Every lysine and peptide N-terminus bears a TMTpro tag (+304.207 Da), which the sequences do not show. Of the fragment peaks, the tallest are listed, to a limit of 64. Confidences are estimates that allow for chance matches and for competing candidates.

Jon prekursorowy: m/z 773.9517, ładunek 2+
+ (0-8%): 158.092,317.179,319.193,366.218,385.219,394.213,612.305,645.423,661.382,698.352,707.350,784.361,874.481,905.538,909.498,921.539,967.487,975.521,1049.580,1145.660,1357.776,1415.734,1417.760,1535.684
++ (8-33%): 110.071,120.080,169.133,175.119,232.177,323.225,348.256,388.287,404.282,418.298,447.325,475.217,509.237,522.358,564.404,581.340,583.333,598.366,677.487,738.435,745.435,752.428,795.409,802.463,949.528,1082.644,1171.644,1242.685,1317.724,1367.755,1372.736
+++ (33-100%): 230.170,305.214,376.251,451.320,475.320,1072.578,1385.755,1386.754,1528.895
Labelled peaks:
  1072.578 y9
  376.251 b1
  475.320 b2
  305.214 intact tag
  175.119 y1
  745.435 y6
  1171.644 y10
  802.463 b5
  447.325 a2
  120.080 F immonium
  949.528 b6
  598.366 y5
  348.256 a1
  581.340 y5-17
  475.217 PTEF internal
  385.219 y3-17
  1145.660 b8
  921.539 a6
  158.092 y1-17
  975.521 y8
  874.481 y7
Interpretation: AVPTEFPVINR (secure, 99%)
Modified residues: only the fixed ones
Formula: C65[13C]7H116N16[15N]2O19
Theoretical neutral mass: 1545.8840 Da
Error: +3.2 ppm
Organism: Mus musculus

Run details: Material from Mus musculus was analysed. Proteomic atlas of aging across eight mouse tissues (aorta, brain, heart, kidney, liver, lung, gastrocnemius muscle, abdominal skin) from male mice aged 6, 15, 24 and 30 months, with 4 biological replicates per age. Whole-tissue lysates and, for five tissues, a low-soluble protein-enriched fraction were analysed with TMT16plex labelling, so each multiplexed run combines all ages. Sample details: strain: C57BL/6J; genotype: wild type; mixed in run: ages 6, 15, 24 and 30 months. Digested with trypsin. MS/MS acquired on Orbitrap Fusion Lumos.